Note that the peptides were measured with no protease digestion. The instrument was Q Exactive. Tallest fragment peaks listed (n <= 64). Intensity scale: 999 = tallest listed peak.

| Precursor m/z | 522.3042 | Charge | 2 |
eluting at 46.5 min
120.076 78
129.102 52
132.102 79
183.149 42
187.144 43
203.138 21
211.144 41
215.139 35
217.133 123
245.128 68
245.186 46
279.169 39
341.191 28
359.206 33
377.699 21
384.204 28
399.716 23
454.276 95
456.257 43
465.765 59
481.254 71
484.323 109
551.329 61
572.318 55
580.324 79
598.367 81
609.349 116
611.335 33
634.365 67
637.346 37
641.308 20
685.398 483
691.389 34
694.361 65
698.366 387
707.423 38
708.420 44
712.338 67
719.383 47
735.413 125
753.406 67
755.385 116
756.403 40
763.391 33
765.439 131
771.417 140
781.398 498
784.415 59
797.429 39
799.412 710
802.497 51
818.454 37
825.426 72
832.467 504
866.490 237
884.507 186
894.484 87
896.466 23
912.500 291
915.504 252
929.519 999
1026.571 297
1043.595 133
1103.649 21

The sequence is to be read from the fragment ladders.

The neutral mass of the precursor (m/z 522.3042, 2+) is 1042.594 Da.

y series, C-terminal residue first, counted from water plus a proton (19.018):
y1 132.102: +113.084 = L/I
y2 279.169: +147.067 = F
y(n) 572.318: +293.149 = perhaps H + R (order unknown)
y(n) 719.383: +147.065 = F
y(n) 818.454: +99.071 = V
y(n) 915.504: +97.050 = P
Spacing between the final y ion and MH+: 128.10 = K

b series read N-terminus first; origin at a proton (1.007):
b(n) 609.349: +608.342 = a gap that this step does not resolve
b(n) 708.420: +99.071 = V
b(n) 765.439: +57.019 = G
b(n) 912.500: +147.061 = F
Mass difference, last b ion to MH+ minus H2O: 113.09 = L/I

Across the two ladders, b 609.349 to the complement of y 572.318: 137.06 = H

For the matched peptide, KPVFHVGFL, the calculated mass is 1042.596 Da. The steps do not tell L from I, so the letters chosen there are not shown by the ladders.

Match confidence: secure
Explained peaks: {"132.102": "y1", "279.169": "y2", "454.276": "b4-H2O", "572.318": "y5", "609.349": "b5", "691.389": "b6-NH3", "708.420": "b6", "719.383": "y6", "765.439": "b7", "818.454": "y7", "884.507": "a8", "912.500": "b8", "915.504": "y8", "1043.595": "precursor"}